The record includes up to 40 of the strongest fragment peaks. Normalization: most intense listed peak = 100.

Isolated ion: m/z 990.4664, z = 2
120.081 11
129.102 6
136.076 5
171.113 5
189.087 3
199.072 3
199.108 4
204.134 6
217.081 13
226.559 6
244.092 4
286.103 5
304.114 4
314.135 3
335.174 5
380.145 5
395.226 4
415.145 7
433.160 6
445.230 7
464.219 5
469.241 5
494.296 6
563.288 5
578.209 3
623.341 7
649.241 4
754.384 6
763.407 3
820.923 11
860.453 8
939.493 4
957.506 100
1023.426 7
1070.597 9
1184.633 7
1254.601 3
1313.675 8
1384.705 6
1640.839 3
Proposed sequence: SESEYAENLPPSLVEMGK
Match confidence: confident
Runners-up: none
Molecular formula: C85H134N20O32S; Theoretical neutral mass: 1978.9194 Da; Error: -0.6 ppm; Share of listed intensity explained: 80%; Bond coverage: 14 of 17; Protein's organism: Fervidobacterium pennivorans; Neutral mass: 1978.918 Da; Stretches of unproven order: S1-E2, S12-L13, G17-K18
Explained peaks: 129.102 -> y1-H2O; 136.076 -> immonium Y; 189.087 -> a2; 199.072 -> b2-H2O; 204.134 -> y2; 217.081 -> b2; 244.092 -> int(EN); 286.103 -> b3-H2O; 304.114 -> b3; 335.174 -> y3; 380.145 -> int(SEY); 395.226 -> int(LPPS); 415.145 -> b4-H2O; 433.160 -> b4; 464.219 -> y4; 494.296 -> int(PPSLV); 563.288 -> y5; 578.209 -> b5-H2O; 623.341 -> int(PPSLVE); 649.241 -> b6-H2O; 763.407 -> y7; 860.453 -> y8; 939.493 -> y9-H2O; 957.506 -> y9; 1023.426 -> b9; 1070.597 -> y10; 1184.633 -> y11; 1313.675 -> y12; 1384.705 -> y13

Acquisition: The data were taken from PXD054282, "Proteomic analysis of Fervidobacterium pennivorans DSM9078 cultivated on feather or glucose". This sample is of Fervidobacterium pennivorans DSM 9078 origin. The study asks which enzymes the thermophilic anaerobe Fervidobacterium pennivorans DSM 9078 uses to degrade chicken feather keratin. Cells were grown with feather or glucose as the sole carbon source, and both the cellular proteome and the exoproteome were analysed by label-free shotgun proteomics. Sample details: strain: DSM 9078; genome: CP003260. The sample was digested using trypsin. These spectra were measured on Orbitrap Exploris 480.